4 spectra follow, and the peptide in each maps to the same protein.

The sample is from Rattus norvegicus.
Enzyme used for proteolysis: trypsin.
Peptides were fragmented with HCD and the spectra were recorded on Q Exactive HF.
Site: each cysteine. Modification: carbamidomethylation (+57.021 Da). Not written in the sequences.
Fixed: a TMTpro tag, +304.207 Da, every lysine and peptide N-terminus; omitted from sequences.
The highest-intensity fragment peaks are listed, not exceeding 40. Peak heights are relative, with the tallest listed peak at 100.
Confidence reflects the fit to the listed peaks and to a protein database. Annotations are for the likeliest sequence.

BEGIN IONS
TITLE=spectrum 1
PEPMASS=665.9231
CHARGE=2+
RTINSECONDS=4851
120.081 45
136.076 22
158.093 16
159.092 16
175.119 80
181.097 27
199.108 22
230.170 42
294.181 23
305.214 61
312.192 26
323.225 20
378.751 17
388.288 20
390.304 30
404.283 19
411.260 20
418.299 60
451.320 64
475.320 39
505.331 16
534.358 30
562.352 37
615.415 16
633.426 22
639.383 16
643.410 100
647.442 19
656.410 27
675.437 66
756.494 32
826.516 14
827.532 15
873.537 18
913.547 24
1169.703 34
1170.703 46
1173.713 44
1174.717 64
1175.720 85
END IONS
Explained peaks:
175.119	y1 +R
656.410	y6
826.516	y8 +GL
913.547	y9 +S
418.299	b1 +L
505.331	b2 +S
562.352	b3 +G
675.437	b4 +L
873.537	b6 +PT
158.093	y1-NH3
639.383	y6-NH3
390.304	a1
534.358	a3
647.442	a4
294.181	internal-LPT-H2O
312.192	internal-LPT
411.260	internal-PTLV
305.214	intact tag
Best candidate: LSGLPTLVAR, 99%

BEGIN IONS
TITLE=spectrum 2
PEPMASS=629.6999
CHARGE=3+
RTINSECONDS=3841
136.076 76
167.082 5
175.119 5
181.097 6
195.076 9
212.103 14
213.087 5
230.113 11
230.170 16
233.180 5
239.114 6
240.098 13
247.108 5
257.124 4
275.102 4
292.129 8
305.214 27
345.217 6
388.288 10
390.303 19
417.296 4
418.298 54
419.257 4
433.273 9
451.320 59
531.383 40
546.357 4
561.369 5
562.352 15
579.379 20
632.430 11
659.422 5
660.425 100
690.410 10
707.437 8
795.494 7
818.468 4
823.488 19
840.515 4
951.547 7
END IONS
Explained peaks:
451.320	y1 +K
579.379	y2 +Q
707.437	y3 +Q
418.298	b1 +I
531.383	b2 +L
660.425	b3 +E
823.488	b4 +Y
951.547	b5 +Q
561.369	y2-H2O
562.352	y2-NH3
690.410	y3-NH3
818.468	y4-NH3
390.303	a1
632.430	a3
795.494	a4
212.103	internal-QT-H2O
230.113	internal-QT
257.124	internal-QQ
292.129	internal-YQ
136.076	Y immonium
305.214	intact tag
Best candidate: ILEYQTQQQK, 99%

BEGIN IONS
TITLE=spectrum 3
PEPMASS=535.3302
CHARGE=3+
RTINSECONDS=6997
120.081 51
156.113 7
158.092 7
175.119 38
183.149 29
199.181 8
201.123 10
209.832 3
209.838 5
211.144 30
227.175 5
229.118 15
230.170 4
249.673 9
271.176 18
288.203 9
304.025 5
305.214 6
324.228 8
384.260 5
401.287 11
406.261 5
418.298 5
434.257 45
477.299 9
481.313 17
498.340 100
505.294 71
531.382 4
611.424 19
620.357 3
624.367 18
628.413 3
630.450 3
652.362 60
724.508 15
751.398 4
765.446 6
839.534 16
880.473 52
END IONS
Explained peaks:
175.119	y1 +R
288.203	y2 +I
401.287	y3 +L
498.340	y4 +P
249.673	y4^2
611.424	y5 +L
724.508	y6 +L
839.534	y7 +D
434.257	b1 +E
505.294	b2 +A
652.362	b3 +F
765.446	b4 +L
880.473	b5 +D
158.092	y1-NH3
271.176	y2-NH3
384.260	y3-NH3
481.313	y4-NH3
406.261	a1
477.299	a2
624.367	a3
183.149	internal-LP-CO
199.181	internal-LL-CO
201.123	internal-LD-CO
211.144	internal-LP
227.175	internal-LL
229.118	internal-LD
324.228	internal-LLP
120.081	F immonium
305.214	intact tag
Best candidate: EAFLDLLPLIR, 99%

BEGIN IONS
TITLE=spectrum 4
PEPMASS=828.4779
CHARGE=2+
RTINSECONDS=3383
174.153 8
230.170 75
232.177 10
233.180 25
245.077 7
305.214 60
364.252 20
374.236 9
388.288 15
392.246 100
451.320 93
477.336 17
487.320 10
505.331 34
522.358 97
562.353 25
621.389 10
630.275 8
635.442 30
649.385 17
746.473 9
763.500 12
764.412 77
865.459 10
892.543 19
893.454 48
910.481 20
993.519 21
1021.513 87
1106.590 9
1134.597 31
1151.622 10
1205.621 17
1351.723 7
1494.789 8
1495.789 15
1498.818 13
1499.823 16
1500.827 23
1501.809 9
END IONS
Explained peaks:
451.320	y1 +K
522.358	y2 +A
635.442	y3 +I
763.500	y4 +Q
892.543	y5 +E
1151.622	y8 +GSD
392.246	b1 +S
505.331	b2 +L
562.353	b3 +G
649.385	b4 +S
764.412	b5 +D
893.454	b6 +E
1021.513	b7 +Q
1134.597	b8 +I
746.473	y4-NH3
487.320	b2-H2O
364.252	a1
477.336	a2
621.389	a4
865.459	a6
993.519	a7
245.077	internal-DE
305.214	intact tag
Best candidate: SLGSDEQIAK, 99%

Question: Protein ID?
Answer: Peroxisomal acyl-coenzyme A oxidase 2 (Acox2, P97562).

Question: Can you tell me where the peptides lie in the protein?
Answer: SLGSDEQIAK (128-137), ILEYQTQQQK (337-346), LSGLPTLVAR (420-429), EAFLDLLPLIR (607-617).

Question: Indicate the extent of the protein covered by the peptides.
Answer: Sequence coverage: 41/681 residues, 6%.